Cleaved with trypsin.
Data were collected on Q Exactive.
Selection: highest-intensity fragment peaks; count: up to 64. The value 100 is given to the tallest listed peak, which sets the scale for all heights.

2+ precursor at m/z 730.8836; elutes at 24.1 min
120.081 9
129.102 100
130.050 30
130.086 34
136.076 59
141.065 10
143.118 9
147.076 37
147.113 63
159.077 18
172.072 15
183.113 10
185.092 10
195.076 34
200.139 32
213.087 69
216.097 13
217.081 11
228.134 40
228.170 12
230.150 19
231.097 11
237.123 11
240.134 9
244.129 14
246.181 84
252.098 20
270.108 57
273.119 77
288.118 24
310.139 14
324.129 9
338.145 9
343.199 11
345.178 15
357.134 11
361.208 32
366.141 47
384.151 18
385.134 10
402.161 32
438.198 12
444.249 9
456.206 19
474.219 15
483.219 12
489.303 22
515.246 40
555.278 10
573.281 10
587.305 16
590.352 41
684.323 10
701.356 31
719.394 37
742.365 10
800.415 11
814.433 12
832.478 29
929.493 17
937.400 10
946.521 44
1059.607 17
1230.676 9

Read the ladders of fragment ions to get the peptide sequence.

For the precursor at m/z 730.8836 in charge state 2+, the neutral mass is 1459.753 Da.

y series, reading in from the C-terminus, initial value water plus a proton (19.018):
y1 147.113: +128.095 = K
y2 246.181: +99.068 = V
y3 361.208: +115.027 = D
y4 489.303: +128.095 = K
y5 590.352: +101.049 = T
y6 719.394: +129.042 = E
y7 832.478: +113.084 = L/I
y8 946.521: +114.043 = N
y9 1059.607: +113.086 = L/I
y11 1230.676: +171.069 = maybe G + N; order not shown
From: last y ion; to: whole peptide (MH+); difference: 230.08 = maybe E + T; order not shown

Beginning at a proton (1.007), read the b ions from the N-terminus:
b1 130.050: +129.043 = perhaps E
b2 231.097: +101.047 = T
b3 288.118: +57.021 = G
b4 402.161: +114.043 = N
b5 515.246: +113.085 = L/I
b7 742.365: +227.119 = maybe A + R, or L/I + N, or Q + V; order not shown

Partial sequence: (129.043 Da)TGNLNLETKDVK. Leu and Ile weigh the same, so both are written L.

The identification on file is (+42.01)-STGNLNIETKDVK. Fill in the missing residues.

(+42.01)-S weighs 129.043, for the gap of 129.043.
Its calculated mass is 1459.752 Da, and the precursor gives 1459.753.

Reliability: confident, 99%
Peaks accounted for:
129.102  y1-H2O
246.181  y2
273.119  internal TGN
213.087  b2-H2O
147.113  y1
270.108  b3-H2O
946.521  y8
590.352  y5
515.246  b5
228.134  internal NL
719.394  y6
130.086  y1-NH3
200.139  internal NL-CO
361.208  y3
402.161  b4
130.050  b1
832.478  y7
288.118  b3
489.303  y4
230.150  internal TK
384.151  b4-H2O
159.077  internal TG
929.493  y8-NH3
1059.607  y9
172.072  internal GN
474.219  internal ETKD
345.178  internal TKD
244.129  internal KD
228.170  y2-H2O
231.097  b2
343.199  y3-H2O
742.365  b7
141.065  internal TG-H2O
385.134  b4-NH3
444.249  internal TKDV
1230.676  y11